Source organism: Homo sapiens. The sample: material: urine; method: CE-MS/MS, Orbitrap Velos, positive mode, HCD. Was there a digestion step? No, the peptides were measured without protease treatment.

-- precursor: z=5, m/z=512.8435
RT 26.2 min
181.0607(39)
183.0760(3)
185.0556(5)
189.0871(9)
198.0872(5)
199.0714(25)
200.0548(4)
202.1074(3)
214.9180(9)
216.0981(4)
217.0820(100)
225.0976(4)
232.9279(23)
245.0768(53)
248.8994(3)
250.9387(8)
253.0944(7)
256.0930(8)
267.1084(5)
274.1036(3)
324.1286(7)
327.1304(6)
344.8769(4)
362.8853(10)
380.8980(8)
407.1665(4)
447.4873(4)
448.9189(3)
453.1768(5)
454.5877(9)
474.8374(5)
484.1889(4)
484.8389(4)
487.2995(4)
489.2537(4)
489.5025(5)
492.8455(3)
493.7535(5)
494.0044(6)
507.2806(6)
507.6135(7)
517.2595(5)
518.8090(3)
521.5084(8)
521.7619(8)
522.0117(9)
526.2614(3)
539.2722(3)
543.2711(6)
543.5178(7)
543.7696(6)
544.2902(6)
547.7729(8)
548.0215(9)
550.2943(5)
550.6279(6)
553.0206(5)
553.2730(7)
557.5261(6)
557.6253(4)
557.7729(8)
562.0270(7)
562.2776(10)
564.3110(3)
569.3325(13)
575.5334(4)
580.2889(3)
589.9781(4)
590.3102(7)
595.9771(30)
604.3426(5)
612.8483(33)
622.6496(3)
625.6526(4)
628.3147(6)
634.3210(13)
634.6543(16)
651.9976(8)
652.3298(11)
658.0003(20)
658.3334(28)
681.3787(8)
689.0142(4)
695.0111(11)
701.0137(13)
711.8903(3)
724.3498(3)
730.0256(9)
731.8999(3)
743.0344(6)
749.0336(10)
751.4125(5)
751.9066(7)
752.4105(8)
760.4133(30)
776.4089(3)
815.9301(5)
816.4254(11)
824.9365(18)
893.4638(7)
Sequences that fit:
1. DEAGSEADHEGTHSTKRGHAKSRP - 99%
Modified residues: none
Monoisotopic mass: 2559.1811 Da
Share of listed intensity explained: 57%
Cleavages seen: 16 of 23
Species: Homo sapiens
Stretches of unproven order: D1-E2, K16-R17, G18-A20, K21-P24
Fragment assignments: 189.09 internal ST; 198.09 internal AGS-H2O; 216.10 internal AGS; 217.08 a2; 225.10 internal HS; 245.08 b2; 253.09 internal DH; 256.09 internal GSE-H2O; 267.11 internal HE; 274.10 internal GSE; 324.13 internal ADH; 454.59 y12+++; 487.30 y4; 507.28 y14+++; 507.61 y14+++ isotope; 518.81 y9++; 550.29 y15+++; 550.63 y15+++ isotope; 569.33 y10++; 595.98 y16+++; 604.34 y11-NH3++; 612.85 y11++; 634.32 y17+++; 634.65 y17+++ isotope; 658.00 y18+++; 658.33 y18+++ isotope; 681.38 y12++; 701.01 y19+++; 730.03 y20+++; 731.90 y13++; 749.03 y21+++; 751.41 y14-H2O++; 751.91 y14-NH3++; 752.41 y7; 760.41 y14++; 815.93 y15-H2O++; 816.43 y15-NH3++; 824.94 y15++; 893.46 y16++